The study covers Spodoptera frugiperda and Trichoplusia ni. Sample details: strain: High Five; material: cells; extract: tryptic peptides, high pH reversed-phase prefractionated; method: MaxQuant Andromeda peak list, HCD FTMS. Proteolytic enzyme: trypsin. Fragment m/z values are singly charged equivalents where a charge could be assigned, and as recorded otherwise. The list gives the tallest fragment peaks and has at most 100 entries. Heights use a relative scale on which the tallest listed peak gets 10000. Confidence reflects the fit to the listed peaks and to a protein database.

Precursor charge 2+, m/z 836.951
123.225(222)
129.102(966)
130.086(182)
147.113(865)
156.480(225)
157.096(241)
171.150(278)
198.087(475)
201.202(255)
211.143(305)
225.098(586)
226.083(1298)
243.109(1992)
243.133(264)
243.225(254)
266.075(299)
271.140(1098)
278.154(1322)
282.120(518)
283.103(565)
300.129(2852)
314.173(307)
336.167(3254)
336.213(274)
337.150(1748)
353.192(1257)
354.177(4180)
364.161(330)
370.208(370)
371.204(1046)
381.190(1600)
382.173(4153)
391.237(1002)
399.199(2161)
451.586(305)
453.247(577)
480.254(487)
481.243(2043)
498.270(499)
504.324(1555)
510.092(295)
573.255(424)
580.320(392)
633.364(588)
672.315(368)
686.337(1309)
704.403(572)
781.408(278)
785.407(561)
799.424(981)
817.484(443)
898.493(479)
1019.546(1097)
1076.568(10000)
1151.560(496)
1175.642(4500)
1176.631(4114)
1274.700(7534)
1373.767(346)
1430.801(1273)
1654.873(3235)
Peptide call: QNGVVVGSDIAELLMK
Estimated confidence: 99%
PTMs: none | Bonds covered: 13 of 15 | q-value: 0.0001
Peak identities: 129.102 (y1-H2O), 130.086 (y1-NH3), 147.113 (y1), 157.096 (int. GV), 225.098 (b2-H2O), 226.083 (b2-NH3), 243.109 (b2), 243.133 (int. EL), 271.140 (int. NGV), 278.154 (y2), 282.120 (b3-H2O), 283.103 (b3-NH3), 300.129 (b3), 314.173 (int. IAE), 370.208 (int. NGVV), 371.204 (a4), 381.190 (b4-H2O), 382.173 (b4-NH3), 391.237 (y3), 399.199 (b4), 480.254 (b5-H2O), 481.243 (b5-NH3), 498.270 (b5), 504.324 (y4), 633.364 (y5), 704.403 (y6), 817.484 (y7), 1019.546 (y9), 1076.568 (y10), 1151.560 (b12-H2O), 1175.642 (y11), 1274.700 (y12), 1373.767 (y13), 1430.801 (y14)